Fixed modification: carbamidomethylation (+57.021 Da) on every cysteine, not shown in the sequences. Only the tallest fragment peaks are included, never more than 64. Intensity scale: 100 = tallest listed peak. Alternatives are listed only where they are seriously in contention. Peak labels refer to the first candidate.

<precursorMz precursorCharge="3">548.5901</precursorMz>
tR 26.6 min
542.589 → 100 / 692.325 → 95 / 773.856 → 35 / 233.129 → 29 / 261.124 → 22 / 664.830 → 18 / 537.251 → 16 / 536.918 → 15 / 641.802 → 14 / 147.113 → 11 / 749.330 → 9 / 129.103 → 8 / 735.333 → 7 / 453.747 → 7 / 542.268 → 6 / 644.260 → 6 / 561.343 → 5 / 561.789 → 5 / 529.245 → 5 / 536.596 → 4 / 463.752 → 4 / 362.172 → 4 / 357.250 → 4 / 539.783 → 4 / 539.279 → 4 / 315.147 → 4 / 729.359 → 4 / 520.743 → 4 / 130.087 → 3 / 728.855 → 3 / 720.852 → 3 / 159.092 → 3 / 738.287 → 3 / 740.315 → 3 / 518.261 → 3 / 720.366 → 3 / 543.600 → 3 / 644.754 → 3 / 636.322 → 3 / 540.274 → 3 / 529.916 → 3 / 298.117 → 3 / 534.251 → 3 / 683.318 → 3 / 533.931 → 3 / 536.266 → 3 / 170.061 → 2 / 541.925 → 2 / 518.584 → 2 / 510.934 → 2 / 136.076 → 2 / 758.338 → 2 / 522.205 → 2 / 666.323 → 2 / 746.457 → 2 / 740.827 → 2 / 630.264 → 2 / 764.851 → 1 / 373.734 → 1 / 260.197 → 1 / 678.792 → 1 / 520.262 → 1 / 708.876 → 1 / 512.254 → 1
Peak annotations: p-H2O^3 (542.589) | y12^2 (692.325) | y13^2 (773.856) | a2 (233.129) | b2 (261.124) | y11^2 (641.802) | y1 (147.113) | b13^2 (749.330) | y1-H2O (129.103) | y8^2 (453.747) | b11^2 (644.260) | y5 (561.343) | y10^2 (561.789) | b3 (362.172) | y3 (357.250) | y1-NH3 (130.087) | y12-H2O^2 (683.318) | Imm-Y (136.076) | b4 (522.205) | y7 (746.457) | y13-H2O^2 (764.851) | y7^2 (373.734) | y2 (260.197)
Leading candidate: PYTCSECGKGFPLK
P(correct): 0.99
Modified residues: only the fixed ones; Molecular formula: C72H110N18O22S2; Theoretical neutral mass: 1642.7483 Da; Matched intensity: 69%; Observed mass: 1642.748 Da; Order taken from the database: S5-E6, G8-K9, G10-F11

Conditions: Experimental condition: run type: standard. Fragmentation | HCD. These are synthetic peptides, not a digest.